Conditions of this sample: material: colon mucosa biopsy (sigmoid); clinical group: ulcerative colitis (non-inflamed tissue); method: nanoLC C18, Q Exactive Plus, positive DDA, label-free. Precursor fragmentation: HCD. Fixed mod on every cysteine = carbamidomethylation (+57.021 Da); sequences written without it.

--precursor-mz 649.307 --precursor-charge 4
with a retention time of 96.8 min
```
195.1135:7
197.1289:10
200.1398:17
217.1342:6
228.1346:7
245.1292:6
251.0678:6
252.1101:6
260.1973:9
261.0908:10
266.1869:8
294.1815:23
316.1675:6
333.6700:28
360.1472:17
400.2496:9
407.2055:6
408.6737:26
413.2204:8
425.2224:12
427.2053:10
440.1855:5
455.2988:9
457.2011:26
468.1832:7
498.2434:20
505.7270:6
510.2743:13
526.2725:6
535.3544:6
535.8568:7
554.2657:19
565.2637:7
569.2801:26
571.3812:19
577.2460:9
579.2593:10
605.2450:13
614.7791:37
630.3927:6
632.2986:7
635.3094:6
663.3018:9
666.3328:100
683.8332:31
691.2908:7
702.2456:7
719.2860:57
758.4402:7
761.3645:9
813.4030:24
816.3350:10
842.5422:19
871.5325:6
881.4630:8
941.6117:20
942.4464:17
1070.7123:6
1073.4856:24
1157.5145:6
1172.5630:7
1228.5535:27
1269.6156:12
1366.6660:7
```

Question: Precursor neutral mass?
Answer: Result 2593.199 Da; calc: (m/z − 1.00728) × 4.

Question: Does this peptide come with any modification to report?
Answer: No modifications to list.

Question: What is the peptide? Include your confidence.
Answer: SENHHNPPPFAPPVMEFPAAHDR
Assignment confidence: 99%

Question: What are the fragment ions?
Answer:
427.2053  y3
498.2434  y4
569.2801  y5
666.3328  y6
333.6700  y6++
813.4030  y7
407.2055  y7++
942.4464  y8
1073.4856  y9
1172.5630  y10
1269.6156  y11
635.3094  y11++
1366.6660  y12
683.8332  y12++
468.1832  b4
605.2450  b5
719.2860  b6
360.1472  b6++
816.3350  b7
408.6737  b7++
457.2011  b8++
505.7270  b9++
1157.5145  b10
579.2593  b10++
1228.5535  b11
614.7791  b11++
663.3018  b12++
761.3645  b14++
577.2460  a5
691.2908  a6
195.1135  internal-PP
197.1289  internal-PV
217.1342  internal-PF-CO
245.1292  internal-PF
252.1101  internal-NH
261.0908  internal-ME
294.1815  internal-PPV
316.1675  internal-PFA
413.2204  internal-PPFA
425.2224  internal-PPVM
510.2743  internal-PPPFA
554.2657  internal-PPVME